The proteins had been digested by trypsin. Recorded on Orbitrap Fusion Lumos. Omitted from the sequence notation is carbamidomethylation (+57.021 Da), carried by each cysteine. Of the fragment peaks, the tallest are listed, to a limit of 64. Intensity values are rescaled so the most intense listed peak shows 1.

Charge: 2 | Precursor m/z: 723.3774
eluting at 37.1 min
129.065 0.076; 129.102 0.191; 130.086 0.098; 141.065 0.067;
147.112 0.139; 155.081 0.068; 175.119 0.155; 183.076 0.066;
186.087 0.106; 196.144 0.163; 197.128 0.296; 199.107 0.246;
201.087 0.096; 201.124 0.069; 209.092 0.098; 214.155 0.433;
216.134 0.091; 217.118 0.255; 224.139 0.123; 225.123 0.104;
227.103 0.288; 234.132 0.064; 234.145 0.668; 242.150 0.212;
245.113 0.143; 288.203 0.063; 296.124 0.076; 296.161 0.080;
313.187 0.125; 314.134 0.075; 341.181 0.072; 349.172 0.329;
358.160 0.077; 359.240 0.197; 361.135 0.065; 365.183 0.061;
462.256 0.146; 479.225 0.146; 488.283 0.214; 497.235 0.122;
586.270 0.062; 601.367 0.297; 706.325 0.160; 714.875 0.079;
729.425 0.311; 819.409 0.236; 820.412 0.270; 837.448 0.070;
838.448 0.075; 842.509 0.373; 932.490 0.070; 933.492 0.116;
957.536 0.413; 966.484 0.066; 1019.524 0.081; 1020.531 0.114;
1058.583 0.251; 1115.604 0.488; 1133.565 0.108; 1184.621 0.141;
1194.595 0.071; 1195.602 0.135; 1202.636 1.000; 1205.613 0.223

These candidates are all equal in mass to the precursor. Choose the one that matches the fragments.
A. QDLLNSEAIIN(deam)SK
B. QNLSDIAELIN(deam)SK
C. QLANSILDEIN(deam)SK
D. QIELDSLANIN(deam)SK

Option C: QLANSILDEIN(deam)SK. Matches among the b and y ions: 4 for A, 4 for B, 11 for C and 5 for D.

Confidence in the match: firm
Fragment annotation: 129.102 -> y1-18, 130.086 -> y1-17, 147.112 -> y1, 214.155 -> a2, 216.134 -> y2-18, 217.118 -> y2-17, 224.139 -> b2-18, 225.123 -> b2-17, 234.145 -> y2, 242.150 -> b2, 296.161 -> b3-17, 313.187 -> b3, 349.172 -> y3, 358.160 -> LDE internal, 462.256 -> y4, 497.235 -> b5-17, 706.325 -> y6, 819.409 -> y7, 837.448 -> b8-18, 838.448 -> b8-18 isotope, 932.490 -> y8, 966.484 -> b9-18, 1019.524 -> y9, 1133.565 -> y10, 1194.595 -> b11-18